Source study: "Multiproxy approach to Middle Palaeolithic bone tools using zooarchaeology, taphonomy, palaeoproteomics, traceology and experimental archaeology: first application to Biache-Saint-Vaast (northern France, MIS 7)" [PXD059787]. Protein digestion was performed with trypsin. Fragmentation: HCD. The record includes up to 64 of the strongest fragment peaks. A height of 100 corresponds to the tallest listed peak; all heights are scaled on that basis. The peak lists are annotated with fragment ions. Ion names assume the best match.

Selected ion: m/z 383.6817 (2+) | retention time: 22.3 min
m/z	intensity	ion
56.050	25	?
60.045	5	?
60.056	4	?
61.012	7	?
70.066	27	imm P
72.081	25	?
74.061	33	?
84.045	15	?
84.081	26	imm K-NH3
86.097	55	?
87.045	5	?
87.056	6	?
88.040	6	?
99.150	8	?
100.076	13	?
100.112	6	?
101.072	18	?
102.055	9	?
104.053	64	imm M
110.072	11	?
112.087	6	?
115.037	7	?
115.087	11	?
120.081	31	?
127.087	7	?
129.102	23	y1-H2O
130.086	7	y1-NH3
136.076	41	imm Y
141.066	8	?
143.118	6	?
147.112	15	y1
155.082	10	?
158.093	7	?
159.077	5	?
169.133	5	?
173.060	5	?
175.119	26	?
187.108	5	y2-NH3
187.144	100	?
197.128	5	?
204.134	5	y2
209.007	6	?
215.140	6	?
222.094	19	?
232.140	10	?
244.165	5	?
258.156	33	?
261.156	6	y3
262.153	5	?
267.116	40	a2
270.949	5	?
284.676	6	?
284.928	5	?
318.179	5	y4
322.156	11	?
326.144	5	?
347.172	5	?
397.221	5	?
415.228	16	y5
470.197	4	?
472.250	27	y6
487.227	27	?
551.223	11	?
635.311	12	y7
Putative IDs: {"MYGPGGGK": 0.99}
Modifications: none | Elemental formula: C33H51N9O10S | Precursor error: +1.2 ppm | Intensity explained: 33% | Bond coverage: 7 of 7 | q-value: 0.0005 | Neutral mass: 765.349 Da | Residues the ladder does not order: none